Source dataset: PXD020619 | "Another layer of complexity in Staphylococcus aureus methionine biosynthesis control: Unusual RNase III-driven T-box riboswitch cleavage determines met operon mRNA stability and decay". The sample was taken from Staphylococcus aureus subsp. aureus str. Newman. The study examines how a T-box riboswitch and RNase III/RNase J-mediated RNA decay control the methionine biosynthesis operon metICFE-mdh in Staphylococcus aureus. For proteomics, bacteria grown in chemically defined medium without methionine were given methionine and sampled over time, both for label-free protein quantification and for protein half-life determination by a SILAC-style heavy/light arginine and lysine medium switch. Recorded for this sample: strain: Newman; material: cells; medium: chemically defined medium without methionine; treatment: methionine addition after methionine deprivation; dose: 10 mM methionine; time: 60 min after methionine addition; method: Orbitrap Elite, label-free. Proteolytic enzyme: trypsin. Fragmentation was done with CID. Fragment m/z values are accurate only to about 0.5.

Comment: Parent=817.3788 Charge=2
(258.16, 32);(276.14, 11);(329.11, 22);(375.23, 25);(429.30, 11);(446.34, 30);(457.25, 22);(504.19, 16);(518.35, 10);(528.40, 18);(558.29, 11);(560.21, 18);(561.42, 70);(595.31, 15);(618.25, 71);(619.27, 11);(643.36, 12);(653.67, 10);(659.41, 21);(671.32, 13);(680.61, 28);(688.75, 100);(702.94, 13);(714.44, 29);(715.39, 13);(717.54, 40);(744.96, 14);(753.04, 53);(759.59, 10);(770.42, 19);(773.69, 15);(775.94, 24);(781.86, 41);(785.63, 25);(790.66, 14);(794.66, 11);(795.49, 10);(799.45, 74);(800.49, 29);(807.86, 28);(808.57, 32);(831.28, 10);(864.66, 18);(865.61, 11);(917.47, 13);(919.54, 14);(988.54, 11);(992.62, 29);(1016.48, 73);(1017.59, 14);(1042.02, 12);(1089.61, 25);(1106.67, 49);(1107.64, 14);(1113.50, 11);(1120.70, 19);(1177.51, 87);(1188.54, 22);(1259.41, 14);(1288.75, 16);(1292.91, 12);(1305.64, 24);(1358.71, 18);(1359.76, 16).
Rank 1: [Carbamidomethyl]-AEAQANQM[Oxidation]VGDAVEK [60%]; alternatively AE[Carbamidomethyl]AQANQM[Oxidation]VGDAVEK [10%]; alternatively another sequence or form [30%]
Peaks accounted for, taking the likeliest candidate: 276.14 is y2 | 375.23 is y3 | 446.34 is y4 | 561.42 is y5 | 618.25 is y6 | 717.54 is y7 | 864.66 is y8 | 992.62 is y9 | 1106.67 is y10 | 1177.51 is y11 | 1305.64 is y12 | 653.67 is y12++ | 688.75 is y13++ | 258.16 is b2 | 329.11 is b3 | 457.25 is b4 | 528.40 is b5 | 770.42 is b7 | 917.47 is b8 | 1016.48 is b9 | 1188.54 is b11 | 1259.41 is b12 | 1358.71 is b13 | 1089.61 is y10-NH3 | 429.30 is a4 or y4-NH3 | 808.57 is p-H2O++ | 619.27 is y6 isotope | 865.61 is y8 isotope | 1017.59 is b9 isotope | 1107.64 is y10 isotope | 1359.76 is b13 isotope